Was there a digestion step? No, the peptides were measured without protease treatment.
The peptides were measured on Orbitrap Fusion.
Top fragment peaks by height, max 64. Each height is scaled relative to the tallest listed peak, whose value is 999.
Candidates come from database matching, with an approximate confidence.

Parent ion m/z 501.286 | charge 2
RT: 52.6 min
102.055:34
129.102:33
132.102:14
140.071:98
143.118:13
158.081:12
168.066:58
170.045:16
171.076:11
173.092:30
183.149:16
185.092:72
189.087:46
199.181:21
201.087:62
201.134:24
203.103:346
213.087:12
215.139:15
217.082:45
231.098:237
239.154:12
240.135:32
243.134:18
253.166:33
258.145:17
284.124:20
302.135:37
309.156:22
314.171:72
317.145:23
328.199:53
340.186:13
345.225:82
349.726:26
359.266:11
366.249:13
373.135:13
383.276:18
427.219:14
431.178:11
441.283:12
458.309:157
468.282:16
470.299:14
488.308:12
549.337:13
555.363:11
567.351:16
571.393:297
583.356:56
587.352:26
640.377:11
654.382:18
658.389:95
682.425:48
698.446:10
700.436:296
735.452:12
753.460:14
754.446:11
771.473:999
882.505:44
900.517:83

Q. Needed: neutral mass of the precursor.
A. The calculation (m/z − 1.00728) × 2 returns 1000.557 Da.

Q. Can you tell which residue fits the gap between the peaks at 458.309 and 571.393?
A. gap=113.084; residue=leucine or isoleucine (L/I); residue mass=113.084

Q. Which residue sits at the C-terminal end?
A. The residue is leucine or isoleucine (L/I).

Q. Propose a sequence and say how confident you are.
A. TEAELIRGI [0.99]

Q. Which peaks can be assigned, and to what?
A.
  102.055 E immonium
  132.102 y1
  173.092 internal-EA-CO
  201.087 internal-EA
  203.103 a2
  213.087 b2-H2O
  215.139 internal-EL-CO
  231.098 b2
  243.134 internal-EL
  284.124 b3-H2O
  302.135 b3
  314.171 internal-AEL
  328.199 y3-NH3
  345.225 y3
  383.276 internal-LIR
  431.178 b4
  441.283 y4-NH3
  458.309 y4
  571.393 y5
  682.425 y6-H2O
  700.436 y6
  753.460 y7-H2O
  754.446 y7-NH3
  771.473 y7
  882.505 y8-H2O
  900.517 y8

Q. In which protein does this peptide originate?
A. Condensin complex subunit 1 (NCAPD2, Q15021), residues 991 to 999.

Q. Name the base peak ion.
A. At m/z 771.473: y7, corresponding to the last 7 residues (AELIRGI), charge 1+.

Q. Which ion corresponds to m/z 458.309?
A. The signal at m/z 458.309 is annotated y4: the last 4 residues (IRGI), charge 1+.

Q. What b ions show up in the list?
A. b2, b3 and b4.